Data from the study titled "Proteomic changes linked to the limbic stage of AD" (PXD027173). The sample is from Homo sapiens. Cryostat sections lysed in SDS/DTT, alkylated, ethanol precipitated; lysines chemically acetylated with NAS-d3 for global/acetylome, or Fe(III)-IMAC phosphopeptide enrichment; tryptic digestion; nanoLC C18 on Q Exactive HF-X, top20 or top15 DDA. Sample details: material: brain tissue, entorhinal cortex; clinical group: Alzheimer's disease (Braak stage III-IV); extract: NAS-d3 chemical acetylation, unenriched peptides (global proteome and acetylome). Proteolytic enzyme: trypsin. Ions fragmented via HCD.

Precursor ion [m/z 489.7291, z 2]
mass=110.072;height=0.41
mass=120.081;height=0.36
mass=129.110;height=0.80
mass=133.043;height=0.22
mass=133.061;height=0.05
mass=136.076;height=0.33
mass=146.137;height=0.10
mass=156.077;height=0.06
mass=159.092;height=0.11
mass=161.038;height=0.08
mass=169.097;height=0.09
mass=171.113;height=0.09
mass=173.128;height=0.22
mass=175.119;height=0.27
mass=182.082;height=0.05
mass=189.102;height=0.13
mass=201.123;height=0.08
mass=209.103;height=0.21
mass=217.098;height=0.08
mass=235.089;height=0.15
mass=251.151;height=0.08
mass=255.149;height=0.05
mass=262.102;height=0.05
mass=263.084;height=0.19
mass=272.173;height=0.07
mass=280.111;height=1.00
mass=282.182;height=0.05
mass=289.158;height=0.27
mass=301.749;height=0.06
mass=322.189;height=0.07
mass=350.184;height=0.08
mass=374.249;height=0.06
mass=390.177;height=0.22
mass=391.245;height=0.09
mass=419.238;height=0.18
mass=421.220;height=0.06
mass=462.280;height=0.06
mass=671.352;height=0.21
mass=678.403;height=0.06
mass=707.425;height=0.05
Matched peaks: 182.08 -> y1 | 390.18 -> y3 | 671.35 -> y6 | 133.04 -> a1 | 280.11 -> a2 | 169.10 -> int. PA | 209.10 -> int. HA | 251.15 -> int. IH | 282.18 -> int. PAI | 322.19 -> int. AIH | 419.24 -> int. PAIH | 110.07 -> Imm-H | 120.08 -> Imm-F | 136.08 -> Imm-Y
Peptide call: C[Carbamidomethyl]FPAIHAY
Confidence: speculative
Competing matches: -